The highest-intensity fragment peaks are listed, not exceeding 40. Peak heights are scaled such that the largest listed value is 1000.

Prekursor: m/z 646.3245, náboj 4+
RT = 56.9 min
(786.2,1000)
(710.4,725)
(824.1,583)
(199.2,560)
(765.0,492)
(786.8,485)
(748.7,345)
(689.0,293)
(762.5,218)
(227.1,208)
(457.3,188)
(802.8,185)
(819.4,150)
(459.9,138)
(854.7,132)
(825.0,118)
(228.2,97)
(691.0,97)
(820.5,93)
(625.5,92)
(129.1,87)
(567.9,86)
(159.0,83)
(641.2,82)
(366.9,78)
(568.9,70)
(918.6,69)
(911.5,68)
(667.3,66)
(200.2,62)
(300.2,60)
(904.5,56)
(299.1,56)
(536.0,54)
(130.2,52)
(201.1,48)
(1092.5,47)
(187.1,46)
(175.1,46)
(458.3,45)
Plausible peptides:
  ILIDIREYWMDSEGEM[Oxidation]KPGRK	secure, 98%
Elemental formula: C113H180N30O35S2
Monoisotopic mass: 2581.2669 Da
Mass error: +0.8 ppm
Share of listed intensity explained: 60%
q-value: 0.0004
Organism: Mus musculus
Measured neutral mass: 2581.269 Da
Residues whose order the peaks leave open: I5-W9, S12-E13, G14-E15, M16-K17, P18-K21
Assignments: {"129.1": "y1-H2O", "159.0": "imm W", "199.2": "a2", "227.1": "b2", "366.9": "y6²⁺", "457.3": "y4", "458.3": "y4 isotope", "459.9": "y8²⁺", "567.9": "y10²⁺", "625.5": "y11²⁺", "667.3": "b10²⁺", "691.0": "y12²⁺", "710.4": "y17³⁺", "748.7": "y18³⁺", "786.2": "y19³⁺", "824.1": "y20³⁺ or b13-H2O²⁺", "918.6": "y8"}

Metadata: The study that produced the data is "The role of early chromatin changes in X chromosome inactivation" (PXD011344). Taxonomy: Mus musculus. Experimental condition: strain: TX1072 female embryonic stem cell line or derived clone; material: embryonic stem cell nuclear extract; extract: anti-FLAG immunoprecipitation, on-bead digest. Digest: trypsin. Acquisition details: instrument Orbitrap Fusion, fragmentation HCD. MS2 resolution: low (0.5 m/z tolerance).